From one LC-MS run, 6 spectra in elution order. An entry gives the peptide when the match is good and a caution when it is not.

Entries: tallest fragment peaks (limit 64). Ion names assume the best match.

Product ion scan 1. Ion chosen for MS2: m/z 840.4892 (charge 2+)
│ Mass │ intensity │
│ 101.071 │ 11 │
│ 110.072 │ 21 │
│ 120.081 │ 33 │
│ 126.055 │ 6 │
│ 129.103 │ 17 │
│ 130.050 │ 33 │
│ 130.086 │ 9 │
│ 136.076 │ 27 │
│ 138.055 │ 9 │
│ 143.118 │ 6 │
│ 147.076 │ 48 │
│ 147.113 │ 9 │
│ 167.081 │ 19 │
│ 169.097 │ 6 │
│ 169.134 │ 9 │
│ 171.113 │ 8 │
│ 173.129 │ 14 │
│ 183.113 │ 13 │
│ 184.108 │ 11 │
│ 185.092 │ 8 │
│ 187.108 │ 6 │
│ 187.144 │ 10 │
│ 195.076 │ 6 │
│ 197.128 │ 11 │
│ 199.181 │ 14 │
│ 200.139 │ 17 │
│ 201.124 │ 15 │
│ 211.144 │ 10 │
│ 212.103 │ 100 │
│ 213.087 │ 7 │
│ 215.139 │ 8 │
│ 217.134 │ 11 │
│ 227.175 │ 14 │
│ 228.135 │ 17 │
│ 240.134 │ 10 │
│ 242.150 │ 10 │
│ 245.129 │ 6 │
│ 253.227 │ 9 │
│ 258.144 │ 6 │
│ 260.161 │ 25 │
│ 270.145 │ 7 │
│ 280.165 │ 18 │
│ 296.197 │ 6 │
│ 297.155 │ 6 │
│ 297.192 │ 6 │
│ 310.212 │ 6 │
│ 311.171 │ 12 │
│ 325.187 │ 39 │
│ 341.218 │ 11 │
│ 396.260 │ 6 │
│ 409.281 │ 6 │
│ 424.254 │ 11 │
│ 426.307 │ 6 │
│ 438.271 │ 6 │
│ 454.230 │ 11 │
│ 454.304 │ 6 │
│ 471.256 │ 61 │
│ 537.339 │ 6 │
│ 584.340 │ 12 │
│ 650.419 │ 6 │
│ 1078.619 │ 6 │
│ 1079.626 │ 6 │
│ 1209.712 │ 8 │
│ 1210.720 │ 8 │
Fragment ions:
ion	m/z
y(1)	147.076
y(2)	260.161
y(4)	471.256
y(5)	584.340
b(2)	227.175
b(5)	454.304
b(13)	1209.712
y(1)-NH3	130.050
y(2)-H2O	242.150
y(4)-NH3	454.230
b(6)-H2O	537.339
b(7)-H2O	650.419
b(12)-H2O	1078.619
a(2)	199.181
a(5)	426.307
internal AGV	228.135
internal GVT-H2O	240.134
internal GVT	258.144
internal VLP	310.212
internal LPN	325.187
internal LAGV	341.218
internal VLPN	424.254
internal LPNI	438.271
imm Q	101.071
b(12)-H2O isotope	1079.626
b(13) isotope	1210.720
Possible identities:
1. LLAGVTISQGGVLPNIQ	probable
Precursor error: +1.2 ppm
Matched intensity: 44%
From protein: Histone H2A (Bm7654, A0A1P6CD63)
Cleavage: one end was not made by the enzyme
Residues the ladder does not order: A3-V5, T6-V12, P14-N15

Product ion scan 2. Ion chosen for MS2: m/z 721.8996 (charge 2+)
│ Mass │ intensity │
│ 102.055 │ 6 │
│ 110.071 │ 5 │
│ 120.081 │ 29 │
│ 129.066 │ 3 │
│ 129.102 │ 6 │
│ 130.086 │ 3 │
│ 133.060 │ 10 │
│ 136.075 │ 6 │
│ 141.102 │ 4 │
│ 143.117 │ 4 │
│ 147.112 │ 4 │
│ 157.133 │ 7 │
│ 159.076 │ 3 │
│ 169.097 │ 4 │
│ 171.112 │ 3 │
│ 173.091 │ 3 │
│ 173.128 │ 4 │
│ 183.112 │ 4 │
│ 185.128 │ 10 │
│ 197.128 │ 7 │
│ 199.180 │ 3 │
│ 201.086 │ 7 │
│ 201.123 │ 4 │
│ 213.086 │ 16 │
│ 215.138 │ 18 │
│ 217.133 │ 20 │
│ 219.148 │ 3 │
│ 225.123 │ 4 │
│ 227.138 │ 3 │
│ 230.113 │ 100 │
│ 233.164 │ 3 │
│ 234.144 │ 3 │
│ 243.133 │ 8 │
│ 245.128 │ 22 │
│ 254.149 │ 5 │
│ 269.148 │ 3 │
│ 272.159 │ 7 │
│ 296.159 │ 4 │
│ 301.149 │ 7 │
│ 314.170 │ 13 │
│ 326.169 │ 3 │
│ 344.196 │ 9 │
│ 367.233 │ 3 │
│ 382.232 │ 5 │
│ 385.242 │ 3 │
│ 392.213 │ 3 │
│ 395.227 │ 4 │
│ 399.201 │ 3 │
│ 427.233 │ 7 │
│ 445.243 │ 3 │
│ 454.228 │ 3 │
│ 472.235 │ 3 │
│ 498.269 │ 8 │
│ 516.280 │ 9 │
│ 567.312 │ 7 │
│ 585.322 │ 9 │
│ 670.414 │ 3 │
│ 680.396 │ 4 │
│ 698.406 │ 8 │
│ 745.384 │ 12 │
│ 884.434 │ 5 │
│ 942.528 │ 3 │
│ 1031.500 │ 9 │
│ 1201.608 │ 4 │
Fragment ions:
ion	m/z
y(1)	133.060
y(2)	230.113
y(3)	301.149
y(7)	745.384
b(2)	185.128
b(3)	314.170
b(6)	585.322
b(7)	698.406
b(9)	942.528
y(2)-NH3	213.086
b(3)-H2O	296.159
b(6)-H2O	567.312
b(7)-H2O	680.396
a(2)	157.133
a(7)	670.414
internal AP-CO	141.102
internal GL-CO	143.117
internal TG	159.076
internal AP	169.097
internal GL	171.112
internal TA	173.091
internal VT-CO	173.128
internal VT-H2O	183.112
internal LT-H2O	197.128
internal AE	201.086
internal VT	201.123
internal LT	215.138
internal PF-CO	217.133
internal EL-H2O	225.123
internal EL	243.133
internal PF	245.128
internal LTG-H2O	254.149
internal LTG	272.159
internal PFV	344.196
internal LTGL	385.242
internal PFVT	445.243
internal PFVTA	516.280
imm E	102.055
imm F	120.081
Possible identities:
1. IAELTGLPFVTAPN	confident
Precursor error: +2.1 ppm
Matched intensity: 79%
From protein: fumarate hydratase (Bma-fum-1, A0A4E9FCM9)
Cleavage: one end was not made by the enzyme
Residues the ladder does not order: I1-A2, L4-G6, P8-F9, V10-T11

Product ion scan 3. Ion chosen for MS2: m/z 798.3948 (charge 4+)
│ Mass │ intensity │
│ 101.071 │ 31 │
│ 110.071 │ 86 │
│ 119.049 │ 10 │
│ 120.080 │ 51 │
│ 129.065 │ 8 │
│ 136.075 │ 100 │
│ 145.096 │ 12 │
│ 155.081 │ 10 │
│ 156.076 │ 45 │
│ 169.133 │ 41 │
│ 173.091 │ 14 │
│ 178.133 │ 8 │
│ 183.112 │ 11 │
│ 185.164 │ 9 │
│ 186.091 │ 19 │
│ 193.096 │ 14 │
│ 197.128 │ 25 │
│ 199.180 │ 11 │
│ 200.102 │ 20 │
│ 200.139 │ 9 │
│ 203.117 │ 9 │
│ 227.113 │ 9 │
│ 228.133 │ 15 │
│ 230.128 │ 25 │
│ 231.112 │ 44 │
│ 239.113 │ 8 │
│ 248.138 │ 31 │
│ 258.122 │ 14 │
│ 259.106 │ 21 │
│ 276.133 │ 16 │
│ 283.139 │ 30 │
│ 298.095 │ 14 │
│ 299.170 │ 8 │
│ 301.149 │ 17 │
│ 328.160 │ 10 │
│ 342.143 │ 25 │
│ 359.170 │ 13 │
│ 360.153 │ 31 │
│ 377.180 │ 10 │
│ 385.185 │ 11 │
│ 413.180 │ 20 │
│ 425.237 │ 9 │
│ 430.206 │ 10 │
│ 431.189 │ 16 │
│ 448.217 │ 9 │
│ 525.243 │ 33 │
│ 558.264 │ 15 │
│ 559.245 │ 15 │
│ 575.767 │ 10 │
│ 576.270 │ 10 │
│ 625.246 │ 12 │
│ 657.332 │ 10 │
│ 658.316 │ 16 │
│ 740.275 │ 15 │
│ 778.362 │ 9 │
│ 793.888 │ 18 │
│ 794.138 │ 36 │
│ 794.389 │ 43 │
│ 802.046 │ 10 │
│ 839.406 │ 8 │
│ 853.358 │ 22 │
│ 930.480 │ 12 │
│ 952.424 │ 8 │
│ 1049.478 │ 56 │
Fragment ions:
ion	m/z
y(1)	156.076
y(2)	227.113
y(3)	328.160
y(5)	625.246
y(6)	740.275
y(7)	853.358
y(8)	952.424
y(9)	1049.478
y(9)²⁺	525.243
y(10)²⁺	575.767
y(23)³⁺	839.406
b(2)	276.133
b(3)	377.180
b(4)	448.217
b(5)	576.270
b(2)-H2O	258.122
b(2)-NH3	259.106
b(3)-H2O	359.170
b(3)-NH3	360.153
b(4)-H2O	430.206
b(4)-NH3	431.189
b(5)-H2O	558.264
b(5)-NH3	559.245
b(6)-H2O	657.332
b(6)-NH3	658.316
b(18)-H2O²⁺	930.480
a(1)	101.071
a(2)	248.138
precursor-H2O⁴⁺	793.888
precursor-NH3⁴⁺	794.138
internal AG	129.065
internal TA-CO	145.096
internal PG	155.081
internal PV-CO	169.133
internal TA	173.091
internal PV	197.128
internal AQ	200.102
internal QV-CO	200.139
internal QV	228.133
internal HT	239.113
internal PGQ	283.139
internal C(+57.02)H	298.095
internal AQV	299.170
internal TAQ	301.149
internal PVLD	425.237
imm H	110.071
imm F	120.080
imm Y	136.075
precursor-NH3⁴⁺ isotope	794.389
Possible identities:
1. QFTAQVIIMNHPGQIAAGYTPVLDC(+57.02)HTAH	confident
Precursor error: +0.4 ppm
Matched intensity: 82%
From protein: Elongation factor 1-alpha (Bm5195, A0A1I9G191)
Cleavage: one end was not made by the enzyme
Residues the ladder does not order: Q1-F2, I7-Y19, C25-H26

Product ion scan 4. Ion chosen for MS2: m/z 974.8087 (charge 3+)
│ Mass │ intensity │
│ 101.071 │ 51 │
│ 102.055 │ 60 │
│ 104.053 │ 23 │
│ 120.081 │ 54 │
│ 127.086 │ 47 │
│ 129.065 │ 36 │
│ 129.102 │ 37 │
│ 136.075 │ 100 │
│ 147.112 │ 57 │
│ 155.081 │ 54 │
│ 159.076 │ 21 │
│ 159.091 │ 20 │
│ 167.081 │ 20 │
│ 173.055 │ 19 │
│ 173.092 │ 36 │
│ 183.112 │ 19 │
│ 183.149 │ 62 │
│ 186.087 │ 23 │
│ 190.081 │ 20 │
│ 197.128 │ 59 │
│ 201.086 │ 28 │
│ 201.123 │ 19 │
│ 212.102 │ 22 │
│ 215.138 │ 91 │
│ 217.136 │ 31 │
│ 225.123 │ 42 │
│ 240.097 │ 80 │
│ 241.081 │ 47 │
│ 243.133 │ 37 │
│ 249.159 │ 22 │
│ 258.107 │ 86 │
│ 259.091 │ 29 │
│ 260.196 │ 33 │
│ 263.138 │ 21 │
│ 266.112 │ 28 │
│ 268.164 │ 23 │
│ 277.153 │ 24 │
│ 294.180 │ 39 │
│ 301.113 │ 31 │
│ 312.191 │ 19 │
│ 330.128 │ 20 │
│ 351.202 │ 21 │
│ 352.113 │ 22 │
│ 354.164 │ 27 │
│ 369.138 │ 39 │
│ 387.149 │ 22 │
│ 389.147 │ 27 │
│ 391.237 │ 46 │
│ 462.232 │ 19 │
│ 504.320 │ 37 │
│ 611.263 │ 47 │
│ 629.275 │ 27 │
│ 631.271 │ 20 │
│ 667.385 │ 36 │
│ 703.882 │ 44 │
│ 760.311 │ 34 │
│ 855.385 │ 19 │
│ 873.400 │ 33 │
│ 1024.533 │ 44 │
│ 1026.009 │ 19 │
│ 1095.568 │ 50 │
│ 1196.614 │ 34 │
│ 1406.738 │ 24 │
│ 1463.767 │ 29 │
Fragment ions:
ion	m/z
y(1)	147.112
y(2)	260.196
y(3)	391.237
y(4)	504.320
y(5)	667.385
y(8)	1024.533
y(9)	1095.568
y(10)	1196.614
y(12)	1406.738
y(12)²⁺	703.882
y(13)	1463.767
b(2)	243.133
b(5)	629.275
b(6)	760.311
b(7)	873.400
y(1)-H2O	129.102
b(2)-H2O	225.123
b(3)-H2O	354.164
b(5)-H2O	611.263
b(7)-H2O	855.385
a(1)	102.055
a(2)	215.138
internal GP-CO	127.086
internal GP	155.081
internal SA	159.076
internal N(+0.98)G	173.055
internal TA	173.092
internal GQ	186.087
internal AE	201.086
internal EQ-H2O	240.097
internal EE-H2O	241.081
internal YL-CO	249.159
internal EQ	258.107
internal EE	259.091
internal VY	263.138
internal GPL	268.164
internal YL	277.153
internal PLT-H2O	294.180
internal N(+0.98)GQ	301.113
internal PLT	312.191
internal AEE	330.128
internal EQE-H2O	369.138
internal EQE	387.149
internal QEM	389.147
imm Q	101.071
imm M	104.053
imm Y	136.075
Possible identities:
1. ELEQEMLN(+0.98)GQSAQGPLTAEEVYLMLK	likely
2. ELEQEMLNGQ(+0.98)SAQGPLTAEEVYLMLK	unlikely
3. ELEQEMLNGQSAQ(+0.98)GPLTAEEVYLMLK	unlikely
From protein: Glycerol-3-phosphate dehydrogenase [NAD(+)] (Bm13970, A0A1I9G4K6)

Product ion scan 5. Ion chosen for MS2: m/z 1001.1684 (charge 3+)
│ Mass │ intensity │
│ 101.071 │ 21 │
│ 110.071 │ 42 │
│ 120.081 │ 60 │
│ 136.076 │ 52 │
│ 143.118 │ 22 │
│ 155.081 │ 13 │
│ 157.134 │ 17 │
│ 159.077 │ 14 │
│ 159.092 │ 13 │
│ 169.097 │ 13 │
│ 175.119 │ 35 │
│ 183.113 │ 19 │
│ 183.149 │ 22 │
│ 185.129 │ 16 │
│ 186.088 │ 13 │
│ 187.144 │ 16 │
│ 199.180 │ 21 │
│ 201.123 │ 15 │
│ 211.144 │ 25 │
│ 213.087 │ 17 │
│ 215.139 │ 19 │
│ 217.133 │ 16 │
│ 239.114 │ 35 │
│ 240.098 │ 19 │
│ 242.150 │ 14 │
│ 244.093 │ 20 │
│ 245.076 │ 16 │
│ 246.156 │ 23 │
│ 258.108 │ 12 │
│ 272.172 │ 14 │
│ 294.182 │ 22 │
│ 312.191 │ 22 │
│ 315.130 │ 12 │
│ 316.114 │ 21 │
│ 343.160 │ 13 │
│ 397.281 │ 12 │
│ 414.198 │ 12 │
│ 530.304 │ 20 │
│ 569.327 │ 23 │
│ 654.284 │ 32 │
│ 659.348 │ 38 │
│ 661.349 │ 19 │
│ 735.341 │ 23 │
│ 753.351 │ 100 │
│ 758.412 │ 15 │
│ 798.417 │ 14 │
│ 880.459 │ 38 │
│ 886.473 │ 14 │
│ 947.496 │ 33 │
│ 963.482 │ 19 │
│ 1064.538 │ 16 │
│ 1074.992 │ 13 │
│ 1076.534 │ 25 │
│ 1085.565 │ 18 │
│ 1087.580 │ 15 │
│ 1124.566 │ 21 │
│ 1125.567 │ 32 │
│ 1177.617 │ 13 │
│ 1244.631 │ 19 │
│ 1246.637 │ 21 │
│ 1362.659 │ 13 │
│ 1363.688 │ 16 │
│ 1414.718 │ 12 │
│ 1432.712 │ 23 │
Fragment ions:
ion	m/z
y(1)	175.119
y(2)	246.156
y(5)	530.304
y(6)	659.348
y(7)	758.412
y(8)	886.473
y(10)	1085.565
y(13)	1362.659
y(21)²⁺	1124.566
b(2)	239.114
b(6)	654.284
b(7)	753.351
b(9)	963.482
b(10)	1064.538
b(11)	1177.617
b(7)-H2O	735.341
internal IA-CO	157.134
internal PL-CO	183.149
internal IA	185.129
internal GQ	186.088
internal LT-CO	187.144
internal PL	211.144
internal LT	215.139
internal QE-H2O	240.098
internal GIA	242.150
internal QD	244.093
internal QE	258.108
internal PLT-H2O	294.182
internal PLT	312.191
internal QDA	315.130
internal VEN	343.160
internal QDAV	414.198
imm Q	101.071
imm H	110.071
imm F	120.081
imm Y	136.076
Possible identities:
1. THTQDAVPLTLGQEFGGYAQQVENGIAR with an M+1 precursor	confident
Matched intensity: 63%
From protein: fumarate hydratase (Bma-fum-1, A0A4E9FCM9)
Residues the ladder does not order: T1-H2, T3-A6, P8-L9, G12-F15, G16-Y18, A19-Q20, N24-I26

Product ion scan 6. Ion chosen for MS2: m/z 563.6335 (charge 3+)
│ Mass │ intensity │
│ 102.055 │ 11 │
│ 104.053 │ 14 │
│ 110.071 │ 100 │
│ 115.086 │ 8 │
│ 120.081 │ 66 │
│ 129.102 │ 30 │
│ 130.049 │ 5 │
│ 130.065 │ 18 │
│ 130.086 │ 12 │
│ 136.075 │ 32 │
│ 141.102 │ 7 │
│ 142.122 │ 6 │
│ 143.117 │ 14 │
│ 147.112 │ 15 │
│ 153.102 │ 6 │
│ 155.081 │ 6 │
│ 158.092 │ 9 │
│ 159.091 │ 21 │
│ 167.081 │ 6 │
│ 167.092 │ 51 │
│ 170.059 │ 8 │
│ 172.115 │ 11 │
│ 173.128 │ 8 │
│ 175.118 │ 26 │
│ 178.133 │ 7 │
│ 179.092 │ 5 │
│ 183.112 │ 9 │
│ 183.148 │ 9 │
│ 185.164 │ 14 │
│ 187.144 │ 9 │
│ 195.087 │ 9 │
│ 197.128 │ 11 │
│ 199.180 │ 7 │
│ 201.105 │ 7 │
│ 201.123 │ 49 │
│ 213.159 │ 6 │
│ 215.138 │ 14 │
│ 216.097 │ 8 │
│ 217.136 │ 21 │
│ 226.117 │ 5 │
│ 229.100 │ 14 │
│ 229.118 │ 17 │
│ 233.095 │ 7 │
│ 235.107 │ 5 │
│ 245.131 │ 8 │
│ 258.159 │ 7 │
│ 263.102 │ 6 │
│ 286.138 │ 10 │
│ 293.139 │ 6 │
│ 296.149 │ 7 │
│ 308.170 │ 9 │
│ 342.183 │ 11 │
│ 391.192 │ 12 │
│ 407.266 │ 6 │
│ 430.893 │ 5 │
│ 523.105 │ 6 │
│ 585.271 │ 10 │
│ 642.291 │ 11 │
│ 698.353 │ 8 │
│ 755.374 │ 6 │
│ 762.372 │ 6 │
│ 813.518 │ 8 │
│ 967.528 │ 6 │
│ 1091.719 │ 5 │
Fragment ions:
ion	m/z
y(1)	175.118
y(3)	391.192
y(4)	585.271
y(4)²⁺	293.139
y(5)	642.291
y(6)	755.374
y(8)	967.528
b(2)	229.118
b(3)	286.138
y(1)-NH3	158.092
a(2)	201.123
internal GLH	308.170
imm E	102.055
imm H	110.071
imm W	159.091
Possible identities:
1. DLGLHWVILGH(+57.02)SER	likely

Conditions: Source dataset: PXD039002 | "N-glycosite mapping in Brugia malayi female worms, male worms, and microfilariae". Organism of origin: Brugia malayi. Experimental condition: material: microfilariae; time: microfilariae; treatment: PNGase F deglycosylation in 18O water; extract: total tryptic peptides (no enrichment). Digestion: trypsin. Measured on Q Exactive (HCD).